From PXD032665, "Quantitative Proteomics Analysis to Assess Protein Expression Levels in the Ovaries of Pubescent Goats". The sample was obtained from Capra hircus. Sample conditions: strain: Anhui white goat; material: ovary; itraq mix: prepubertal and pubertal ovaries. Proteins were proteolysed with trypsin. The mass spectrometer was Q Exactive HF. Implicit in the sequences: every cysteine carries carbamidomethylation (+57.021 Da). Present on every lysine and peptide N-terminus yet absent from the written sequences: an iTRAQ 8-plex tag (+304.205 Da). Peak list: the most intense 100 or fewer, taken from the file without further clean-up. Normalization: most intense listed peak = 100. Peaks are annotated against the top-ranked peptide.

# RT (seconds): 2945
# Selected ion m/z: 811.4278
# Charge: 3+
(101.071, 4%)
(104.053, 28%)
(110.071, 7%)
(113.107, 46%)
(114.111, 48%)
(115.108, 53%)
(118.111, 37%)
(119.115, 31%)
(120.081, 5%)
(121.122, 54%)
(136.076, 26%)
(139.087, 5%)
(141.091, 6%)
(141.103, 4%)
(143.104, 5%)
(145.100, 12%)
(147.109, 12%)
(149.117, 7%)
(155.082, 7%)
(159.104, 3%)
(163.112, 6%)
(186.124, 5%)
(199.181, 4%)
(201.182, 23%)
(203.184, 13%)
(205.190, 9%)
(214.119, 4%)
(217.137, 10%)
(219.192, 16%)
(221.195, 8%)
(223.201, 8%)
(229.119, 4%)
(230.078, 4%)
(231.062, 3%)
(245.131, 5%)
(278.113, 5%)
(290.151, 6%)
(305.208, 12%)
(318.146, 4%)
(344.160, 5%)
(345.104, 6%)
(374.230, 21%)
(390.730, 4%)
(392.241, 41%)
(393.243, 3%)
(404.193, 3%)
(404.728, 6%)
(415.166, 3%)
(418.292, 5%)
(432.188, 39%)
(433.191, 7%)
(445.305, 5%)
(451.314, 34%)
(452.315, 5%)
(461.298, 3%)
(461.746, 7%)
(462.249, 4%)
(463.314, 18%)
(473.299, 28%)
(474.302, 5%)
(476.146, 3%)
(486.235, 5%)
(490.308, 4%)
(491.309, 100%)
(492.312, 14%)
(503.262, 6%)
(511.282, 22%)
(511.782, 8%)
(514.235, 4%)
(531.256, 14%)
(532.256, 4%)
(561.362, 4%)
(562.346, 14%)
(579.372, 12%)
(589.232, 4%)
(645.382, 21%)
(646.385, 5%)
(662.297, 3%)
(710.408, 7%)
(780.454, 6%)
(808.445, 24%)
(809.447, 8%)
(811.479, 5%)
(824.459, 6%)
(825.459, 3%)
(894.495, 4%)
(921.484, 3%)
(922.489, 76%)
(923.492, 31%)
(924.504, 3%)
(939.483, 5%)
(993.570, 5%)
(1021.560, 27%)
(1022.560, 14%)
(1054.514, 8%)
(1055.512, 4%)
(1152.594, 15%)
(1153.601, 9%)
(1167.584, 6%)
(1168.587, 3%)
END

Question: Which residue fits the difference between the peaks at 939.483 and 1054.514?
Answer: The spacing comes out at 115.031. That corresponds to aspartate (D), residue mass 115.027.

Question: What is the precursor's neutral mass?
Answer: From (m/z − 1.00728) × 3 we get 2431.262 Da.

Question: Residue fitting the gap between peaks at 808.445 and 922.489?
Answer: The separation is 114.044, consistent with asparagine (N) at residue mass 114.043.

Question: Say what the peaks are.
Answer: 451.314 y1, 579.372 y2, 710.408 y3, 824.459 y4, 939.483 y5, 1054.514 y6, 1167.584 y7, 392.241 b1, 491.309 b2, 645.382 b4, 808.445 b5, 922.489 b6, 1021.560 b7, 1152.594 b8, 561.362 y2-H2O, 562.346 y2-NH3, 473.299 b2-H2O, 463.314 a2, 780.454 a5, 894.495 a6, 155.082 internal-PG, 186.124 internal-NV-CO, 214.119 internal-NV, 217.137 internal-MI-CO, 231.062 internal-DD, 245.131 internal-MI, 278.113 internal-YN, 345.104 internal-DDN, 432.188 internal-PGYN, 531.256 internal-PGYNV, 101.071 Q immonium, 104.053 M immonium, 136.076 Y immonium, 305.208 cleaved tag, 113.107 reporter ion, 114.111 reporter ion, 115.108 reporter ion, 118.111 reporter ion, 119.115 reporter ion, 121.122 reporter ion, 393.243 b1 M+1, 433.191 internal-PGYN M+1, 452.315 y1 M+1, 474.302 b2-H2O M+1, 492.312 b2 M+1, 532.256 internal-PGYNV M+1, 646.385 b4 M+1, 809.447 b5 M+1, 825.459 y4 M+1, 923.492 b6 M+1, 924.504 b6 M+2, 1022.560 b7 M+1, 1055.512 y6 M+1, 1153.601 b8 M+1, 1168.587 y7 M+1

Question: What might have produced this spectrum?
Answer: SVPGYNVMILDDNMQK
Estimated confidence: 99%

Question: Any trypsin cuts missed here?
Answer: There are none.